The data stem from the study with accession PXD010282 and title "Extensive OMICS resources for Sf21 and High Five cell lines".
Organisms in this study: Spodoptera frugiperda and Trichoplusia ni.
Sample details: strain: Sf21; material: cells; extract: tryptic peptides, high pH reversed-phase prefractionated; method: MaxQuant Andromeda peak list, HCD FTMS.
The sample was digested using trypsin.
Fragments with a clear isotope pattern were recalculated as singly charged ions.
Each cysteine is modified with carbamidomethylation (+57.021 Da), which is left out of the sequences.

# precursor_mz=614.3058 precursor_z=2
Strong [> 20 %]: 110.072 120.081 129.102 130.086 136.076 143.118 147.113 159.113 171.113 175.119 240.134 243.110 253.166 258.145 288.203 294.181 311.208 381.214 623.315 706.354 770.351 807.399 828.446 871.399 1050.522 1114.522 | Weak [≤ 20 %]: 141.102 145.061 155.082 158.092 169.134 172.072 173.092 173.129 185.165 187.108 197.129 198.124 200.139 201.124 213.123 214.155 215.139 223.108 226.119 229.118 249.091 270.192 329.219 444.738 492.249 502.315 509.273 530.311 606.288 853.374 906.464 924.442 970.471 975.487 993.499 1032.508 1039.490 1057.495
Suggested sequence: LGSVTM(ox)NQSFK, probability 0.99
PTMs: oxidation on M6 | Calculated mass: 1226.5965 Da | Error: +0.4 ppm | Share of listed intensity explained: 68% | Backbone bonds with an ion: 10 of 10 | Measured neutral mass: 1226.597 Da
Fragment matches: imm F (120.08); y1-H2O (129.10); y1-NH3 (130.09); a2 (143.12); int(GS) (145.06); y1 (147.11); int(SV-CO) (159.11); b2 (171.11); int(VT-CO) (173.13); int(SV) (187.11); int(VT) (201.12); b3-H2O (240.13); int(NQ) (243.11); int(TM(ox)) (249.09); b3 (258.15); y2 (294.18); y3 (381.21); y4-NH3 (492.25); y4 (509.27); y5-NH3 (606.29); y5 (623.32); y6-CH4SO (706.35); y6 (770.35); y7-CH4SO (807.40); y7 (871.40); y8-CH4SO (906.46); y8 (970.47); y9-CH4SO (993.50); y9-H2O (1039.49); y10-CH4SO (1050.52); y9 (1057.50); y10 (1114.52)